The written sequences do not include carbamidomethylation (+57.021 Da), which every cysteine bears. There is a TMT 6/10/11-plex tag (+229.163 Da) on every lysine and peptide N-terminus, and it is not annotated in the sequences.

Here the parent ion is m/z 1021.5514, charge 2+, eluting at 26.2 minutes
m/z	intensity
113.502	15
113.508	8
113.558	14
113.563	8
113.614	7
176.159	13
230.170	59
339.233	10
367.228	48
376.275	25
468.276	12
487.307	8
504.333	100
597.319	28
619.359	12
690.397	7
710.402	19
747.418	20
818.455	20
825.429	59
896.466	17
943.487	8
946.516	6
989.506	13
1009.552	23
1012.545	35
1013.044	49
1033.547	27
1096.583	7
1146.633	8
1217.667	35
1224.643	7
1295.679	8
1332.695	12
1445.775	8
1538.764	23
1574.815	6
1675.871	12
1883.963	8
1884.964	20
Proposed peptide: HTELDALSQAGADQK [confident, 99%]
Modifications: only the fixed ones; Intensity explained: 86%; Backbone bonds with an ion: 14 of 14; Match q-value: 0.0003; Peptide ends: one end was not made by the enzyme
Fragment matches: 230.170 is whole tag | 339.233 is a1 | 367.228 is b1 | 376.275 is y1 | 468.276 is b2 | 487.307 is y2-NH3 | 504.333 is y2 | 597.319 is b3 | 619.359 is y3 | 690.397 is y4 | 710.402 is b4 | 747.418 is y5 | 818.455 is y6 | 825.429 is b5 | 896.466 is b6 | 946.516 is y7 | 1009.552 is b7 | 1012.545 is precursor-H2O++ | 1013.044 is precursor-NH3++ | 1033.547 is y8 | 1096.583 is b8 | 1146.633 is y9 | 1217.667 is y10 | 1224.643 is b9 | 1295.679 is b10 | 1332.695 is y11 | 1445.775 is y12 | 1538.764 is b13 | 1574.815 is y13 | 1675.871 is y14

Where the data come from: Species of origin: Oceanidesulfovibrio marinus. Sample conditions: run type: fraction series; strain: CS1; material: cells. Digested with trypsin. Instrument: Q Exactive Plus; fragmentation: HCD.